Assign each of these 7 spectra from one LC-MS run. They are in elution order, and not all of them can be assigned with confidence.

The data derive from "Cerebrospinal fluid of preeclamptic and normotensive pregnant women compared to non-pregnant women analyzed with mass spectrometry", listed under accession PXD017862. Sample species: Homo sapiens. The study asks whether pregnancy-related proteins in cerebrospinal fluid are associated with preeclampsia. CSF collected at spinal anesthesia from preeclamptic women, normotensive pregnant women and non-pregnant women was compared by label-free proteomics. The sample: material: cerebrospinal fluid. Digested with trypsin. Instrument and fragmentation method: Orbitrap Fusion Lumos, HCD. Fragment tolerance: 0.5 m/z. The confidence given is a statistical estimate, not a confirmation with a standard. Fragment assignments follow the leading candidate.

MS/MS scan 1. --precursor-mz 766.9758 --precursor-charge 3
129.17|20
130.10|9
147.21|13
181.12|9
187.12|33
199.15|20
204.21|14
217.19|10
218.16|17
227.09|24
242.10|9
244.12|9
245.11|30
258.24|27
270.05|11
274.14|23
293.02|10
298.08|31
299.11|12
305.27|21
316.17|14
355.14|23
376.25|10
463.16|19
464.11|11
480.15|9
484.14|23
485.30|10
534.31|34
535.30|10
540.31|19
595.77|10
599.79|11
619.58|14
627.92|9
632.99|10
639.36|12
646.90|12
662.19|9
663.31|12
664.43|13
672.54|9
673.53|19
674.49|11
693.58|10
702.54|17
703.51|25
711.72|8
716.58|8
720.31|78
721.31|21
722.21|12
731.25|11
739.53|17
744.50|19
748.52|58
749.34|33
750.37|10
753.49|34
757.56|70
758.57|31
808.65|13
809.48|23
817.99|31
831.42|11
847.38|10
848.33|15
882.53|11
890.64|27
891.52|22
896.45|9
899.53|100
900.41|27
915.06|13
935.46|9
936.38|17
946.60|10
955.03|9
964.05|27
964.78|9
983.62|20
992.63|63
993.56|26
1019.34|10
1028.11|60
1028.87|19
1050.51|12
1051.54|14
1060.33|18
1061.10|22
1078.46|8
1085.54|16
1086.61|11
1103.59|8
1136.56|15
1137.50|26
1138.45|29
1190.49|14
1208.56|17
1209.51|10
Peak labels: y1 +K 147.21; y2 +A 218.16; y3 +S 305.27; y4 +A 376.25; y5 +S 463.16; y6 +A 534.31; y7 +Q(+0.98) 663.31; y8 +G 720.31; y9 +Q 848.33; y10 +S 935.46; y11 +N(+0.98) 1050.51; y12 +S 1137.50; y13 +A 1208.56; y14++ +H 673.53; y15++ +C(+57.02) 753.49; y16++ +E 817.99; y17++ +Y 899.53; y18++ +E 964.05; y19++ +G 992.63; y20++ +A 1028.11; y21++ +D 1085.54; b2 +ED 245.11; b3 +A 316.17; b4++ +G 187.12; y9-NH3 831.42; b2-H2O 227.09; b3-H2O 298.08; b4-H2O 355.14; b5-H2O 484.14; a2 217.19; b5-H2O 13C 485.30; y6 13C 535.30; y8 13C 721.31; y13 13C 1209.51
Ranked matches:
1. EDAGEYEC(+57.02)HASN(+0.98)SQGQ(+0.98)ASASAK, probability 85%
2. EDAGEYEC(+57.02)HASNSQ(+0.98)GQ(+0.98)ASASAK, probability 10%
These differ only in where the modification sits.

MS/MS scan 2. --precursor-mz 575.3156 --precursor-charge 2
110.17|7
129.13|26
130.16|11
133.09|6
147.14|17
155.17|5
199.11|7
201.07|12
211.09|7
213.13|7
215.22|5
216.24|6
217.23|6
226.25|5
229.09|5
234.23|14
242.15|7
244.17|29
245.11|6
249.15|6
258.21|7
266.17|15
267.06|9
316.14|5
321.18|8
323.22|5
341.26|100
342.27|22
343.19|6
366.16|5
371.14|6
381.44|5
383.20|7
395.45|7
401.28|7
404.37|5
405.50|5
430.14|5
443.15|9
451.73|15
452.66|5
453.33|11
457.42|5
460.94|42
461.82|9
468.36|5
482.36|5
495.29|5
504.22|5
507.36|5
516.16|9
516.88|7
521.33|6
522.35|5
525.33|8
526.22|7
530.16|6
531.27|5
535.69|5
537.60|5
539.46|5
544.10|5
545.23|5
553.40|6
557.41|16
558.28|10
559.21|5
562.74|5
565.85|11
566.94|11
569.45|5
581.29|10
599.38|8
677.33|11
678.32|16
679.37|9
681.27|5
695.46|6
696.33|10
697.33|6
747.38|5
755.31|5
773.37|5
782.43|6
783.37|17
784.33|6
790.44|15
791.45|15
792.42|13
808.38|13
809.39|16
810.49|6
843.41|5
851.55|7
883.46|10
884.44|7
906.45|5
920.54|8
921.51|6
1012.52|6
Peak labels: y1 +K 147.14; y2 +P 244.17; y3 +P 341.26; y9 1012.52; b2 +HQ 266.17; b6 696.33; b7 +I 809.39; b8 +P 906.45; y1-H2O 129.13; y3-H2O 323.22; b2-NH3 249.15; b6-H2O 678.32; b6-H2O 13C 679.37; b6 13C 697.33; b7 13C 810.49
Ranked matches:
1. HQQ(+0.98)TVTIPPK, probability 70%
2. HQ(+0.98)QTVTIPPK, probability 25%
These differ only in where the modification sits.

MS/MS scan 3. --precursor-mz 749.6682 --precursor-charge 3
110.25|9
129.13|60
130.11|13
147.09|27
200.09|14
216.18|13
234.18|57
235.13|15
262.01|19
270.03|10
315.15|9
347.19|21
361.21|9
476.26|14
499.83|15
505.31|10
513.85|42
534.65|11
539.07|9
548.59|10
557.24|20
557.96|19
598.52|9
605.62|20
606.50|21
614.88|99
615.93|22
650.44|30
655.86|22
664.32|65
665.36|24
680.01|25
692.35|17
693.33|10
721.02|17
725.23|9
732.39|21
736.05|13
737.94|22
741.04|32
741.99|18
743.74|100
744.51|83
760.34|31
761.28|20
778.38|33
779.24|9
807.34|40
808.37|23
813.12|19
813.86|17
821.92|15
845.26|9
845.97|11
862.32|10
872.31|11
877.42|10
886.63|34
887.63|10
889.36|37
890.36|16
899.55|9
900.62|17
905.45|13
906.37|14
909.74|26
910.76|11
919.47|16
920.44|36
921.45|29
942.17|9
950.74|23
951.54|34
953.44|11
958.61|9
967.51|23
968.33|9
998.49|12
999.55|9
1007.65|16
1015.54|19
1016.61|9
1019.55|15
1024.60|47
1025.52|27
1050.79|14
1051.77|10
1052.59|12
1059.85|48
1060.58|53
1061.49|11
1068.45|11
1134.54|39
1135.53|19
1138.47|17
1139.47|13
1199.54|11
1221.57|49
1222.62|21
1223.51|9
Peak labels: y1 +K 147.09; y2 +S 234.18; y3 +L 347.19; y4 +E 476.26; y6 +SQ(+0.98) 692.35; y7 +D 807.34; y8 +I 920.44; y9 +V 1019.55; y10 +D 1134.54; y11 +S 1221.57; y12++ +H 680.01; y17++ 967.51; y18++ +N 1024.60; y19++ +A 1059.85; b2 +KA 200.09; b7 760.34; b8 +E 889.36; b9++ +H 513.85; b10++ +S 557.24; b11++ +D 614.88; b12++ +V 664.32; b13++ +I 721.02; b14++ +D 778.38; b15++ +S 821.92; b16++ +Q(+0.98) 886.63; b18++ +EL 1007.65; y1-H2O 129.13; b8-NH3 872.31; prec-H2O+++ 743.74; y6 13C 693.33; b7 13C 761.28; y7 13C 808.37; b8 13C 890.36; y10 13C 1135.53; y11 13C 1222.62
Ranked matches:
1. KANDESN(+0.98)EHSDVIDSQ(+0.98)ELSK, probability 90%
2. KAN(+0.98)DESNEHSDVIDSQ(+0.98)ELSK, probability 10%
These differ only in where the modification sits.

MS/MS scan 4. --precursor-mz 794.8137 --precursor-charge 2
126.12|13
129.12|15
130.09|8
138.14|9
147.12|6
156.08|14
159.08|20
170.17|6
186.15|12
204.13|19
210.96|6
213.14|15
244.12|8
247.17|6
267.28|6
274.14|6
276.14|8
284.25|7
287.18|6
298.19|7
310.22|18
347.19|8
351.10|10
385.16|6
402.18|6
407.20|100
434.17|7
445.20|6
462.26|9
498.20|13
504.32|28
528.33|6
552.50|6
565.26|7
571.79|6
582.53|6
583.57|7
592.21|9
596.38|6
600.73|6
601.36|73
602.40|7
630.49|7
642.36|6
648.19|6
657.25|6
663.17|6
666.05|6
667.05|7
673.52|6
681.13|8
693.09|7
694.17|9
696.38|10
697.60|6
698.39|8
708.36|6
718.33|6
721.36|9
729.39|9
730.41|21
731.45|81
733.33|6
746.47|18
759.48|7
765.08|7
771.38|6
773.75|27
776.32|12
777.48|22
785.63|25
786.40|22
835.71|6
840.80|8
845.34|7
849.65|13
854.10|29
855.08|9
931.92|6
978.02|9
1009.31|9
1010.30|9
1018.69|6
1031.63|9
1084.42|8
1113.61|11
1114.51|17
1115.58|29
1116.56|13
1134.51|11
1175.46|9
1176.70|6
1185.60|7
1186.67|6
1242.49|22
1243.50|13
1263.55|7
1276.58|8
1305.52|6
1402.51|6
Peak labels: y1 +K 147.12; y2 +Q(+0.98) 276.14; y4 +AD 462.26; y7 +NYD 854.10; y9 +TQ(+0.98) 1084.42; y10 +T 1185.60; y11 +G 1242.49; y12 +C(+57.02) 1402.51; b2 +WC(+57.02) 347.19; y1-H2O 129.12; y4-NH3 445.20; b6-NH3 718.33; prec-H2O++ 785.63; y7 13C 855.08; y10 13C 1186.67; y11 13C 1243.50
Ranked matches:
1. WC(+57.02)GTTQ(+0.98)NYDADQ(+0.98)K, probability 80%
2. WC(+57.02)GTTQN(+0.98)YDADQ(+0.98)K, probability 5%
These differ only in where the modification sits.

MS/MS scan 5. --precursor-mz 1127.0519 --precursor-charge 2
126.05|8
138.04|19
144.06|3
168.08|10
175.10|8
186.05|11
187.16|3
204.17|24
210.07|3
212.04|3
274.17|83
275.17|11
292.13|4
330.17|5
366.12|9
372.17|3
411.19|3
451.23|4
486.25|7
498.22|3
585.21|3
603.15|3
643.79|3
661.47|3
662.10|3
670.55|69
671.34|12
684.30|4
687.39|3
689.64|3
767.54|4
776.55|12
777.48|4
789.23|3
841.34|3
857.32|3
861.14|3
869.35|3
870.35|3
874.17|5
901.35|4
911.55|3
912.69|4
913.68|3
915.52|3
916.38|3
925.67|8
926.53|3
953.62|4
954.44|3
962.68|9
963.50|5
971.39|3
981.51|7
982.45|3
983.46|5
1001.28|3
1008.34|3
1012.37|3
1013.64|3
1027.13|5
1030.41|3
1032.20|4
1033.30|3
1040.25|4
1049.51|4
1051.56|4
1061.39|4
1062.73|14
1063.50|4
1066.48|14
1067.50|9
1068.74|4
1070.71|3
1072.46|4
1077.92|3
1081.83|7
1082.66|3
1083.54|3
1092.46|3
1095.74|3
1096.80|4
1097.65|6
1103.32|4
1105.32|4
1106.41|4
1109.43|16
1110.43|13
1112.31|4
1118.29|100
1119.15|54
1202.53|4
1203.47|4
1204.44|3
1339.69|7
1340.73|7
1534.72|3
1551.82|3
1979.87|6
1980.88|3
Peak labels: y1 +R 175.10; y2 +V 274.17; y4 +PD 486.25; y7 +C(+57.02)VR 901.35; y10 +LTS 1202.53; y11 +H 1339.69; y11++ 670.55; y13 +PD 1551.82; y13++ 776.55; y17++ 962.68; y18++ +E 1027.13; y19++ +A 1062.73; b3 +Q(+0.98)AE 330.17; b6 +VSS 603.15; b10 1051.56; b18 1979.87; y3-NH3 372.17; y8-NH3 971.39; y9-NH3 1072.46; y13-NH3 1534.72; b4-H2O 411.19; b5-H2O 498.22; b6-H2O 585.21; b7-H2O 684.30; prec-H2O++ 1118.29; y11 13C 1340.73; b18 13C 1980.88
Ranked matches:
1. Q(+0.98)AEVSSVPDHLTSC(+57.02)VRPDVR, probability 99%

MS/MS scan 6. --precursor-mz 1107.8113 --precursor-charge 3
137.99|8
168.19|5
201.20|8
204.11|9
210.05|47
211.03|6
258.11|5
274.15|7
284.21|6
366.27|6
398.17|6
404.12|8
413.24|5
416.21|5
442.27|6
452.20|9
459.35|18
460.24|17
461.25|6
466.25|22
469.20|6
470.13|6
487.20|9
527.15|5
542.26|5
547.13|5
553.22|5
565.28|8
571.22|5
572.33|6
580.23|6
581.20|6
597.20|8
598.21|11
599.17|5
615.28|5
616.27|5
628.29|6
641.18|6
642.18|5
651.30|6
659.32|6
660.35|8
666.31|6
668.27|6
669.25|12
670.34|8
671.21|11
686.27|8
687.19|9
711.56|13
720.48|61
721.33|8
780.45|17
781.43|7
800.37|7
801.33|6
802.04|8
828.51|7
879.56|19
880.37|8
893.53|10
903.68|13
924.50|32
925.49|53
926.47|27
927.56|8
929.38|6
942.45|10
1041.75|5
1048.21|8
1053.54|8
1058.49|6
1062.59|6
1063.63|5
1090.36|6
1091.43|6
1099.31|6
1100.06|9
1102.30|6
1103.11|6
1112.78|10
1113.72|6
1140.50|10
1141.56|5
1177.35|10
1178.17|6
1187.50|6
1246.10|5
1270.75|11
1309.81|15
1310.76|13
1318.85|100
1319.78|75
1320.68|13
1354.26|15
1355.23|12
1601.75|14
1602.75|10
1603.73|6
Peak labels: y6 660.35; y7++ +A 366.27; y8 +P 828.51; y9 +P 925.49; y10 +H 1062.59; y19++ 1048.21; y20++ +E 1112.78; y21++ +E 1177.35; y24++ +PGE 1318.85; y24+++ 879.56; y25++ +A 1354.26; b2 +AE 201.20; b5 +GN(+0.98)N 487.20; b6 +Q 615.28; b7 +A 686.27; y4-H2O 442.27; y24-H2O++ 1309.81; b5-H2O 469.20; b6-H2O 597.20; b6-NH3 598.21; b7-H2O 668.27; b7-NH3 669.25; b6-NH3 13C 599.17; y9 13C 926.47; y10 13C 1063.63
Ranked matches:
1. AEGN(+0.98)NQAPGEEEEEEEEATNTHPPASLPSQ(+0.98)K, probability 40%
2. AEGNN(+0.98)QAPGEEEEEEEEATNTHPPASLPSQ(+0.98)K, probability 40%
These differ only in where the modification sits.

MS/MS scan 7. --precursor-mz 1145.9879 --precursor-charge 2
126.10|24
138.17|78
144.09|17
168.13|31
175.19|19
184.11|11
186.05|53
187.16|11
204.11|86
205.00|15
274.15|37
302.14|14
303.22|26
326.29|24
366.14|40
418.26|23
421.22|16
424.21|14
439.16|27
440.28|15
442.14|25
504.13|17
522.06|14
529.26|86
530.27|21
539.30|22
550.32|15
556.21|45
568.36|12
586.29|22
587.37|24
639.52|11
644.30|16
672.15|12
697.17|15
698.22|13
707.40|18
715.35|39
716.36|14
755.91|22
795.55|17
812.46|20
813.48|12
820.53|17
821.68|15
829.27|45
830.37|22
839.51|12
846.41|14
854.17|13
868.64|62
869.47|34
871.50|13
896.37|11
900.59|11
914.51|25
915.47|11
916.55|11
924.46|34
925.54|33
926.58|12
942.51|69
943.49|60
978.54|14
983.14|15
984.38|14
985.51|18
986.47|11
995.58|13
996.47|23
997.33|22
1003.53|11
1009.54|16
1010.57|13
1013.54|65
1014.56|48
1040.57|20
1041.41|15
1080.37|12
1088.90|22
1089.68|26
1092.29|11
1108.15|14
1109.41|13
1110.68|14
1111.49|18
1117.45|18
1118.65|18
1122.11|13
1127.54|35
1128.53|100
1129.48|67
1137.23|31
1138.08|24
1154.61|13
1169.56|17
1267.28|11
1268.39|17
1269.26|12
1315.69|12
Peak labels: y1 +R 175.19; y2 +K 303.22; y4 +PE 529.26; y5 +D 644.30; y7 +TT 846.41; y8 +Y 1009.54; y9 +C(+57.02) 1169.56; y14++ 868.64; y16++ +ND 983.14; y17++ +D 1040.57; b5 556.21; b8 +PQ(+0.98)G 839.51; b4-NH3 424.21; b5-NH3 539.30; a2 184.11; prec-H2O++ 1137.23; y4 13C 530.27; y8 13C 1010.57
Ranked matches:
1. NPDNDPQ(+0.98)GPWC(+57.02)YTTDPEKR, probability 80%
2. NPDN(+0.98)DPQGPWC(+57.02)YTTDPEKR, probability 5%
These differ only in where the modification sits.